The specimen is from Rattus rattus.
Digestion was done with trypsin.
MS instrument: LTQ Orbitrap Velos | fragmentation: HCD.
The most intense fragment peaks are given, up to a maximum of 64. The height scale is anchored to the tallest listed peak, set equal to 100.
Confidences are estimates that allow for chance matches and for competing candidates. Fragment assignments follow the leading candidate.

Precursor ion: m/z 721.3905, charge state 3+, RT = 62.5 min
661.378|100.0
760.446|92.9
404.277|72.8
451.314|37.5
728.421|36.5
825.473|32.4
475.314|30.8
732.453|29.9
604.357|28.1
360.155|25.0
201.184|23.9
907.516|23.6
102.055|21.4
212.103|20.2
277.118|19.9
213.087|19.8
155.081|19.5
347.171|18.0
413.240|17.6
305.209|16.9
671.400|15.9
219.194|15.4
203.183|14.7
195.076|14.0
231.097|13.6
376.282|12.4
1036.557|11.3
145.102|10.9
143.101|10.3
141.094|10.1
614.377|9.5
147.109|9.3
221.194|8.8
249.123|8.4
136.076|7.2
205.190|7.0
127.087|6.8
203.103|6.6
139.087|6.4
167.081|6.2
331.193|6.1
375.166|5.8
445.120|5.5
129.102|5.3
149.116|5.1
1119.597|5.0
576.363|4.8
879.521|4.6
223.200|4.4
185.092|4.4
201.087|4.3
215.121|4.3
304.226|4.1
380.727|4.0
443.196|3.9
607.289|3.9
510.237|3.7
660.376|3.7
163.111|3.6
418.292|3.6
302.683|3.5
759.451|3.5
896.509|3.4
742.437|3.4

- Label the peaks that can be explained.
  102.055 Imm-E, 127.087 internal-PG-CO, 136.076 Imm-Y, 155.081 internal-PG, 201.087 internal-AE, 203.103 internal-ET-CO, 212.103 internal-PGG, 213.087 internal-ET-H2O, 231.097 internal-ET, 249.123 internal-FE-CO, 277.118 internal-FE, 305.209 intact tag, 375.166 internal-PGGY, 376.282 a1, 404.277 b1, 413.240 y5(2+), 451.314 y1, 475.314 b2, 576.363 a3, 604.357 b3, 614.377 y2, 661.378 b4, 671.400 y3, 728.421 y4, 732.453 a5, 742.437 b5-H2O, 760.446 b5, 825.473 y5, 879.521 a6, 896.509 y6, 907.516 b6, 1036.557 b7, 1119.597 b8-H2O

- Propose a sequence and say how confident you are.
  1. [iTRAQ8plex]-VAEGVFETEAPGGYK[iTRAQ8plex] | confident